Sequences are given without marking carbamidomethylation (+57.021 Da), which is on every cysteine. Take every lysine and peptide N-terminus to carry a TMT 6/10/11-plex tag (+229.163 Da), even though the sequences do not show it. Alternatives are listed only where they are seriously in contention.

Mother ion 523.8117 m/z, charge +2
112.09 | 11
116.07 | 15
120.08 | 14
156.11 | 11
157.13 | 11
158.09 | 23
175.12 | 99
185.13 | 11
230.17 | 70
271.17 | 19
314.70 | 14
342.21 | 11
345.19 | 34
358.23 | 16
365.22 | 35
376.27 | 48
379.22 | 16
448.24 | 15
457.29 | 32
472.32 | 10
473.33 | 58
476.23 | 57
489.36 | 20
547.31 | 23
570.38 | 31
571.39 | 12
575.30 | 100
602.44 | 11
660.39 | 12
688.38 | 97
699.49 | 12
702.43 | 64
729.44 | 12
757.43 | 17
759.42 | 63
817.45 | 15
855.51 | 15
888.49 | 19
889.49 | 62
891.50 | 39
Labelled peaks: 175.12 -> y1+, 472.32 -> y4+, 571.39 -> y5+, 702.43 -> y6+, 345.19 -> b1+, 476.23 -> b2+, 575.30 -> b3+, 688.38 -> b4+, 759.42 -> b5+, 158.09 -> y1-NH3+, 271.17 -> y2-NH3+, 342.21 -> y3-NH3+, 448.24 -> a2+, 547.31 -> a3+, 660.39 -> a4+, 157.13 -> int LA-CO, 185.13 -> int LA, 112.09 -> Imm-R-NH3, 230.17 -> whole tag
Putative IDs:
  DMVLALR (near certain, 99%)
PTMs: only the fixed ones
Theoretical neutral mass: 1045.6157 Da
Mass error: -6.5 ppm
Share of listed intensity explained: 59%
Cleavages seen: 6 of 6
Measured neutral mass: 1045.609 Da
Stretches of unproven order: none

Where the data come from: The digest was prepared with trypsin. Fragmentation = HCD.